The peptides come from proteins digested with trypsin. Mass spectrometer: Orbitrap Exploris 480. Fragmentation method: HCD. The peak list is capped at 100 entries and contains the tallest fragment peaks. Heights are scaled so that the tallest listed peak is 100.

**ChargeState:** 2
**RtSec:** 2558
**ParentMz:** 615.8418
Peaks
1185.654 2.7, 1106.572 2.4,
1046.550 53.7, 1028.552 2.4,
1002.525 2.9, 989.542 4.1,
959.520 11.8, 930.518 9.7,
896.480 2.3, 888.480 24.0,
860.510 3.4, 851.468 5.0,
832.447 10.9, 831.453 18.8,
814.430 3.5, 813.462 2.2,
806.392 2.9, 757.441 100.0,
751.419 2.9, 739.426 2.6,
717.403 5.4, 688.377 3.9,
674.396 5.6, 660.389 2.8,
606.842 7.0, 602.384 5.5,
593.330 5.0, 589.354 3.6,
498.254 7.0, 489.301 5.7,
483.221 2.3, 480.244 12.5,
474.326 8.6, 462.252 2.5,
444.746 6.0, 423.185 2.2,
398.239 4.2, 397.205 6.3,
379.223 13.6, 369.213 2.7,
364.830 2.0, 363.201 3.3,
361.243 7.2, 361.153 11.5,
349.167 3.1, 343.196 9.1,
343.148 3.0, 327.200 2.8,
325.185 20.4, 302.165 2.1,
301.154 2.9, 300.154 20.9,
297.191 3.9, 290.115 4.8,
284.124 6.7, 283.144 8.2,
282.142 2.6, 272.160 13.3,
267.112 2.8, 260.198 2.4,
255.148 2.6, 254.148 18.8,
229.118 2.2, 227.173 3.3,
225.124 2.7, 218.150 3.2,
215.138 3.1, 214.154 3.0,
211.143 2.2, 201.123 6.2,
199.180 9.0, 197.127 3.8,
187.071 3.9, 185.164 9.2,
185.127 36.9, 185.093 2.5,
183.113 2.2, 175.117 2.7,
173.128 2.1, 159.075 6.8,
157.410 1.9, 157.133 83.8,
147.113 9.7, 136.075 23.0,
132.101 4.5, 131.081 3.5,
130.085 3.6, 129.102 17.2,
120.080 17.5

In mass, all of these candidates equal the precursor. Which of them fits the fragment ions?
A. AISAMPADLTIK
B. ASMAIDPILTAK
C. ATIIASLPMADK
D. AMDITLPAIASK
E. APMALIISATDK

A, peptide AISAMPADLTIK. Looking at matched b and y ions, we get 15 for A, 7 for B, 1 for C, 2 for D and 2 for E.

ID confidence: confident
Annotated peaks:
147.113 y1
260.198 y2
361.243 y3
474.326 y4
589.354 y5
660.389 y6
757.441 y7
379.223 y7++
888.480 y8
444.746 y8++
959.520 y9
1046.550 y10
185.127 b2
272.160 b3
343.196 b4
129.102 y1-H2O
130.085 y1-NH3
739.426 y7-H2O
1028.552 y10-H2O
254.148 b3-H2O
325.185 b4-H2O
157.133 a2
606.842 prec-H2O++
131.081 internal SA-CO
159.075 internal SA
173.128 internal IS-CO
183.113 internal IS-H2O
187.071 internal AD
197.127 internal LT-H2O
201.123 internal IS
215.138 internal LT
229.118 internal DL
284.124 internal PAD
290.115 internal SAM
300.154 internal ADL
397.205 internal PADL
498.254 internal PADLT